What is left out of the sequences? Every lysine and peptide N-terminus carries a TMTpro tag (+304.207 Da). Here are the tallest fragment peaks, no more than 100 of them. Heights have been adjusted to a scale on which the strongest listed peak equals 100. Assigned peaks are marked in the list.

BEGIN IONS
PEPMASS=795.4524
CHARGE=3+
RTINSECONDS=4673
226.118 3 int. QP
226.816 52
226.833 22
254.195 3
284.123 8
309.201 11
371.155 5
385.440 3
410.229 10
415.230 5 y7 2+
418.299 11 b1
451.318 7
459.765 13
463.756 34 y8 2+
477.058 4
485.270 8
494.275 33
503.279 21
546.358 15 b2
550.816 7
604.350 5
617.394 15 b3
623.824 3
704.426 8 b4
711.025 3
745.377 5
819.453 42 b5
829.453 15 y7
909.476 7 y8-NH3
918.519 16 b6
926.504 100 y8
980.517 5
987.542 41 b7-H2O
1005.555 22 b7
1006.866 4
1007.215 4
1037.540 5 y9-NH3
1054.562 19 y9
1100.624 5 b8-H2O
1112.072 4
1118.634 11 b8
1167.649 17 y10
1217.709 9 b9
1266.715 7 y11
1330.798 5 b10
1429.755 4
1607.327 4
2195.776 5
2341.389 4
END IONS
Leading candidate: IQASDVSLVLQPPQQTSIR
Chance of being right: 99%
Not ruled out: none
Mods: only the fixed ones
Formula: C98[13C]7H179N27[15N]2O33
Calculated monoisotopic mass: 2383.3396 Da
Cleavages seen: 12 of 18
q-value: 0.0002
Neutral mass: 2383.335 Da

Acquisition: Proteolysis: trypsin. Spectra were acquired on Orbitrap Fusion Lumos.